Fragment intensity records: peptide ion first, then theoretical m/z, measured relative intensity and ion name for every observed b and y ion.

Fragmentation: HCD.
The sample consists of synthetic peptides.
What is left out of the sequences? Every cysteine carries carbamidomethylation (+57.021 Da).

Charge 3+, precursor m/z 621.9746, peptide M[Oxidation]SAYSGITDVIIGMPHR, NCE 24
* (597.293, 100) (y5)
* (710.377, 78) (y6)
* (823.461, 48) (y7)
* (1041.456, 39) (b10)
* (409.231, 36) (y3)
* (698.374, 35) (y13²⁺)
* (779.906, 35) (y14²⁺)
* (942.387, 33) (b9)
* (235.075, 28) (b2)
* (815.424, 27) (y15²⁺)
* (1154.540, 22) (b11)
* (306.112, 20) (b3)
* (355.692, 17) (y6²⁺)
* (654.858, 12) (y12²⁺)
* (412.234, 11) (y7²⁺)
* (540.271, 11) (y4)
* (569.805, 11) (y10²⁺)
* (726.313, 11) (b7)
* (1138.604, 11) (y10)
* (175.119, 7) (y1)
* (519.282, 7) (y9²⁺)
* (556.207, 5) (b5)
* (858.941, 5) (y16²⁺)
* (205.119, 4) (y3²⁺)

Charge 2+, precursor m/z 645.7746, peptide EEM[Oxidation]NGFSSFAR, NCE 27
* (567.289, 100) (y5)
* (771.378, 54) (y7)
* (885.421, 51) (y8)
* (480.257, 40) (y4)
* (714.357, 36) (y6)
* (246.156, 24) (y2)
* (393.224, 22) (y3)
* (516.732, 21) (y9²⁺)
* (175.119, 16) (y1)
* (1032.457, 12) (y9)
* (259.092, 8) (b2)
* (406.128, 6) (b3)
* (577.192, 3) (b5)
* (581.253, 2) (y10²⁺)
* (724.261, 1) (b6)

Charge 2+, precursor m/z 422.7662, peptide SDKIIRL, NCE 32
* (514.371, 100) (y4)
* (401.287, 82) (y3)
* (642.466, 35) (y5)
* (288.203, 21) (y2)
* (321.737, 20) (y5²⁺)
* (357.219, 10) (b6²⁺)
* (203.066, 9) (b2)
* (379.250, 9) (y6²⁺)
* (444.245, 9) (b4)
* (757.493, 5) (y6)
* (132.102, 4) (y1)
* (331.161, 4) (b3)
* (557.329, 1) (b5)

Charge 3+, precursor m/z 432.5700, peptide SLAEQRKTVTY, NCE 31
* (548.293, 100) (y9²⁺)
* (283.129, 53) (y2)
* (182.081, 46) (y1)
* (813.458, 37) (b7)
* (201.123, 34) (b2)
* (914.505, 17) (b8)
* (448.253, 13) (y7²⁺)
* (457.756, 12) (b8²⁺)
* (512.775, 12) (y8²⁺)
* (407.233, 11) (b7²⁺)
* (604.835, 10) (y10²⁺)
* (895.500, 8) (y7)
* (767.441, 7) (y6)
* (384.224, 3) (y6²⁺)
* (272.160, 2) (b3)

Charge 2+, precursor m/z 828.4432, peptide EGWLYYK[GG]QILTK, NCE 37
* (373.151, 100) (b3)
* (1170.652, 80) (y8)
* (1007.588, 72) (y7)
* (248.160, 60) (y2)
* (844.525, 53) (y6)
* (361.245, 44) (y3)
* (602.387, 39) (y5)
* (474.329, 37) (y4)
* (147.113, 33) (y1)
* (1283.736, 23) (y9)
* (486.235, 21) (b4)
* (187.071, 9) (b2)
* (504.298, 7) (y7²⁺)
* (585.830, 5) (y8²⁺)
* (649.298, 5) (b5)
* (812.361, 3) (b6)
* (1182.558, 2) (b8)

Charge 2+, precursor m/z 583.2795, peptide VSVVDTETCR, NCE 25
* (781.315, 100) (y6)
* (880.383, 86) (y7)
* (666.288, 30) (y5)
* (286.176, 28) (b3)
* (979.451, 27) (y8)
* (187.108, 24) (b2)
* (1066.483, 20) (y9)
* (490.229, 14) (y8²⁺)
* (565.240, 12) (y4)
* (385.245, 10) (b4)
* (436.197, 9) (y3)
* (533.745, 5) (y9²⁺)
* (440.695, 4) (y7²⁺)
* (500.271, 4) (b5)
* (175.119, 2) (y1)
* (335.150, 2) (y2)

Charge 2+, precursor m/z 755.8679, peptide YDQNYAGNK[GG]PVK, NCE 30
* (827.473, 100) (y7)
* (756.436, 82) (y6)
* (343.234, 51) (y3)
* (990.537, 51) (y8)
* (1104.580, 43) (y9)
* (521.199, 20) (b4)
* (407.156, 19) (b3)
* (147.113, 17) (y1)
* (279.098, 17) (b2)
* (585.372, 15) (y4)
* (684.262, 15) (b5)
* (616.823, 8) (y10²⁺)
* (699.415, 8) (y5)
* (674.336, 6) (y11²⁺)
* (1168.502, 6) (b9)
* (1232.638, 6) (y10)
* (1347.665, 4) (y11)
* (246.181, 3) (y2)
* (495.772, 3) (y8²⁺)
* (926.364, 2) (b8)

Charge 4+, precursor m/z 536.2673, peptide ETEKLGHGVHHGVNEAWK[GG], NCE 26
* (261.156, 100) (y1)
* (848.414, 99) (b16²⁺)
* (447.235, 66) (y2)
* (542.266, 56) (b15³⁺)
* (565.945, 53) (b16³⁺)
* (527.757, 52) (y8²⁺)
* (627.971, 39) (b17³⁺)
* (499.252, 31) (b14³⁺)
* (812.895, 22) (b15²⁺)
* (613.307, 18) (b11²⁺)
* (671.673, 18) (y17³⁺)
* (544.778, 17) (b10²⁺)
* (461.237, 14) (b13³⁺)
* (674.331, 14) (y11²⁺)
* (637.991, 12) (y16³⁺)
* (761.358, 12) (y5)
* (428.214, 11) (b12³⁺)
* (647.315, 11) (y4)
* (691.352, 10) (b13²⁺)
* (641.818, 7) (b12²⁺)
* (748.374, 7) (b14²⁺)
* (917.448, 7) (y7)
* (224.121, 6) (y2²⁺)
* (514.583, 6) (y13³⁺)
* (594.976, 6) (y15³⁺)
* (860.426, 6) (y6)
* (398.203, 5) (b7²⁺)
* (231.098, 4) (b2)
* (381.182, 4) (y5²⁺)
* (409.207, 4) (b11³⁺)
* (488.235, 4) (b4)
* (645.821, 4) (y10²⁺)
* (601.319, 3) (b5)
* (360.140, 2) (b3)

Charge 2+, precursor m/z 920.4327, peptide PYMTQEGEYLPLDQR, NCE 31
* (303.178, 100) (y2)
* (628.341, 85) (y5)
* (261.123, 72) (b2)
* (1090.553, 54) (y9)
* (1219.595, 34) (y10)
* (904.489, 29) (y7)
* (1448.702, 28) (y12)
* (741.425, 22) (y6)
* (392.164, 21) (b3)
* (1347.654, 19) (y11)
* (1579.742, 16) (y13)
* (493.212, 11) (b4)
* (750.313, 10) (b6)
* (621.270, 9) (b5)
* (1033.531, 9) (y8)
* (175.119, 8) (y1)
* (936.377, 8) (b8)
* (1099.440, 8) (b9)
* (418.204, 7) (y3)
* (1212.524, 4) (b10)
* (531.289, 3) (y4)
* (807.334, 3) (b7)
* (790.375, 2) (y13²⁺)
* (1742.805, 2) (y14)
* (674.331, 1) (y11²⁺)

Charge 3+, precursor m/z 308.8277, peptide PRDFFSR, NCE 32
* (262.151, 100) (y2)
* (369.188, 87) (b3)
* (175.119, 41) (y1)
* (409.219, 38) (y3)
* (185.098, 29) (b3²⁺)
* (254.161, 28) (b2)
* (516.257, 12) (b4)
* (556.288, 9) (y4)
* (414.212, 7) (y6²⁺)
* (671.315, 4) (y5)
* (127.584, 3) (b2²⁺)

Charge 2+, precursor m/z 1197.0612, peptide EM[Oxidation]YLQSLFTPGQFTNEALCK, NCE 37
* (277.085, 100) (b2)
* (440.149, 79) (b3)
* (1264.599, 69) (y11)
* (307.143, 54) (y2)
* (835.398, 33) (y7)
* (491.265, 29) (y4)
* (734.350, 26) (y6)
* (982.466, 24) (y8)
* (420.228, 22) (y3)
* (1365.647, 21) (y12)
* (553.233, 13) (b4)
* (620.307, 12) (y5)
* (1167.546, 10) (y10)